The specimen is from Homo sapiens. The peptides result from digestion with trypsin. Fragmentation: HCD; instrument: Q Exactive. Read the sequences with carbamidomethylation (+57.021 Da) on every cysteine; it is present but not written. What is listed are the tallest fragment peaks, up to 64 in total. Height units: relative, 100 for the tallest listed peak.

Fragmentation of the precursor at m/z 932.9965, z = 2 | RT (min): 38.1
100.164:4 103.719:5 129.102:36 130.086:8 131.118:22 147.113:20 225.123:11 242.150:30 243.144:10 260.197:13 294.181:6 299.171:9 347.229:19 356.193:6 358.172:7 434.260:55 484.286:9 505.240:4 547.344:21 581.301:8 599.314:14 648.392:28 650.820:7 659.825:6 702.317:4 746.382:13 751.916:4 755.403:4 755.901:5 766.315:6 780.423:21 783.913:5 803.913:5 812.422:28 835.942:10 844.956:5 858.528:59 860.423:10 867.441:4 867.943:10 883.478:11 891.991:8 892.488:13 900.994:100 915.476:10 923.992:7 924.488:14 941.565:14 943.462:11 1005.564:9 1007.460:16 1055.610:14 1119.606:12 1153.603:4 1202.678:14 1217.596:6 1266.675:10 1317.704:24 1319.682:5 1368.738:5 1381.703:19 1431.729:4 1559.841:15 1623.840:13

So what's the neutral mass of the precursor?
1863.978 Da [(m/z − 1.00728) × 2].

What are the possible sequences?
LQGGKDFNM[+15.9949]PLTISSLK 99%

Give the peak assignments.
129.102 = y1-H2O | 130.086 = y1-NH3 | 147.113 = y1 | 225.123 = b2-NH3 | 242.150 = b2 | 243.144 = GGK internal | 260.197 = y2 | 299.171 = b3 | 347.229 = y3 | 356.193 = b4 | 358.172 = GGKD internal | 434.260 = y4 | 484.286 = b5 | 505.240 = KDFN internal | 547.344 = y5 | 581.301 = b6-H2O | 599.314 = b6 | 648.392 = y6 | 650.820 = b12-H2O 2+ | 659.825 = b12 2+ | 746.382 = b7 | 751.916 = y14-CH4SO 2+ | 755.403 = y13 2+ | 755.901 = y13 2+ M+1 | 780.423 = y15-CH4SO 2+ | 783.913 = y14 2+ | 803.913 = y15-NH3 2+ | 812.422 = y15 2+ | 858.528 = y8 | 860.423 = b8 | 867.441 = y16-H2O 2+ | 867.943 = y16-NH3 2+ | 900.994 = prec-CH4SO 2+ | 923.992 = prec-H2O 2+ | 924.488 = prec-NH3 2+ | 941.565 = y9-CH4SO | 943.462 = b9-CH4SO | 1005.564 = y9 | 1007.460 = b9 | 1055.610 = y10-CH4SO | 1119.606 = y10 | 1153.603 = b11-CH4SO | 1202.678 = y11-CH4SO | 1217.596 = b11 | 1266.675 = y11 | 1317.704 = y12-CH4SO | 1381.703 = y12 | 1431.729 = b13 | 1559.841 = y15-CH4SO | 1623.840 = y15

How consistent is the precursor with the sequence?
The theoretical m/z is 932.9955, which gives an error of +1.1 ppm.

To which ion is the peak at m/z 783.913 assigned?
That peak, m/z 783.913, is y14 2+: the last 14 residues (GKDFNMPLTISSLK), charge 2+.

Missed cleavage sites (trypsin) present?
It contains 1, located after K5.

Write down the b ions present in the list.
b2, b3, b4, b5, b6, b7, b8, b9, b11, b12 and b13.